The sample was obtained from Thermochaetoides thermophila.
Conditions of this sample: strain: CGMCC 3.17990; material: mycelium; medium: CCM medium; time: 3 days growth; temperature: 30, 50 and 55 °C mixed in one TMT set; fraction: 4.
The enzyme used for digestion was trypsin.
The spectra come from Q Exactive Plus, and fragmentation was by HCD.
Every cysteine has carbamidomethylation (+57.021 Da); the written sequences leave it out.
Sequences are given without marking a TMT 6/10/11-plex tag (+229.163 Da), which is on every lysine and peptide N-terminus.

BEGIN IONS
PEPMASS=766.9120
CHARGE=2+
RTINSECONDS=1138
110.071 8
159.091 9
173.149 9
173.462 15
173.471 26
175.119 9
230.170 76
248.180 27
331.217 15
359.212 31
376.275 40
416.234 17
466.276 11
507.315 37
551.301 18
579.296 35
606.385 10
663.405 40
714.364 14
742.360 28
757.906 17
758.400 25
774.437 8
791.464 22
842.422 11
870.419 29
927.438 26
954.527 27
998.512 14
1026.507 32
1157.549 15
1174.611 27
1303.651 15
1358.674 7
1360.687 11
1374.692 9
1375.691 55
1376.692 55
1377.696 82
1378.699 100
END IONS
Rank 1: EGYYQGVMK, 0.99
PTMs: only the fixed ones
Chemical formula: C64[13C]8H111N13[15N]2O19S
Monoisotopic mass: 1531.8110 Da
Precursor error: -1.0 ppm
Intensity explained: 58%
Cleavages seen: 8 of 8
Organism: Chaetomium thermophilum
Precursor neutral mass: 1531.809 Da
Annotation:
- 230.170: intact tag
- 331.217: a1
- 359.212: b1
- 376.275: y1
- 416.234: b2
- 507.315: y2
- 551.301: a3
- 579.296: b3
- 606.385: y3
- 663.405: y4
- 714.364: a4
- 742.360: b4
- 757.906: precursor-H2O(2+)
- 758.400: precursor-NH3(2+)
- 774.437: y5-NH3
- 791.464: y5
- 842.422: a5
- 870.419: b5
- 927.438: b6
- 954.527: y6
- 998.512: a7
- 1026.507: b7
- 1157.549: b8
- 1174.611: y8